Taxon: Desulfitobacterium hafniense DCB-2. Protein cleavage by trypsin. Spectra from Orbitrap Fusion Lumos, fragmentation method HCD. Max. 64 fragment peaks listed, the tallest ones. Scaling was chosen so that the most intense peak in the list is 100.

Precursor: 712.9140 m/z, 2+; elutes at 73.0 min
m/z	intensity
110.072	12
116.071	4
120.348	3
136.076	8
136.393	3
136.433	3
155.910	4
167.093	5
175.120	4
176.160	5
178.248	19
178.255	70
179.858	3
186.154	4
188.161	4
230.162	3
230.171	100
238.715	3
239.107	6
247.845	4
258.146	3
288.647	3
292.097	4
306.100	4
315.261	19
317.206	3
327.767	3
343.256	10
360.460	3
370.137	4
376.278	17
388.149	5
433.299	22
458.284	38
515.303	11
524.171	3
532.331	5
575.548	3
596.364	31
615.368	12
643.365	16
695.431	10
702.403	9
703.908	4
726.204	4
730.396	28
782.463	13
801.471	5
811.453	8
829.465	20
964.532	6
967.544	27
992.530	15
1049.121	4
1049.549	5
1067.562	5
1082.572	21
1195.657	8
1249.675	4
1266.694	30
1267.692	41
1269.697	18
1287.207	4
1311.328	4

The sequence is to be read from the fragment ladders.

The precursor m/z of 712.9140 at charge 2+ translates to a neutral mass of 1423.813 Da.

y fragments, read from the C-terminus, starting with one water and one proton (19.018):
y1 376.278: +357.260 = K(+229.16)
y2 433.299: +57.021 = G
y3 596.364: +163.065 = Y
y4 695.431: +99.067 = V
y5 782.463: +87.032 = S
y7 967.544: +185.081 = a mass that would fit A + N, or G + Q
y8 1082.572: +115.028 = D
Step from the last y ion to MH+: 342.25 = L/I with the terminal +229.16

b series read N-terminus first; origin at a proton (1.007):
b1 343.256: +342.249 = L/I with the terminal +229.16
b2 458.284: +115.028 = D
b3 515.303: +57.019 = G
b4 643.365: +128.062 = Q
b5 730.396: +87.031 = S
b6 829.465: +99.069 = V
b7 992.530: +163.065 = Y
b8 1049.549: +57.019 = G
The whole peptide (MH+ - H2O) lies 357.26 above the last b ion, matching K(+229.16)

The sequence assigned to this spectrum is (+229.16)-IDGQSVYGK(+229.16), and its computed mass is 1423.808 Da. The mass differences alone cannot distinguish L from I.

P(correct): 0.99
Fragment annotation: 376.28 -> y1 | 433.30 -> y2 | 596.36 -> y3 | 695.43 -> y4 | 782.46 -> y5 | 967.54 -> y7 | 1082.57 -> y8 | 343.26 -> b1 | 458.28 -> b2 | 515.30 -> b3 | 643.37 -> b4 | 730.40 -> b5 | 829.47 -> b6 | 992.53 -> b7 | 1049.55 -> b8 | 811.45 -> b6-H2O | 315.26 -> a1 | 615.37 -> a4 | 702.40 -> a5 | 801.47 -> a6 | 964.53 -> a7 | 703.91 -> p-H2O++ | 388.15 -> int(DGQS) | 136.08 -> Imm-Y | 230.17 -> intact tag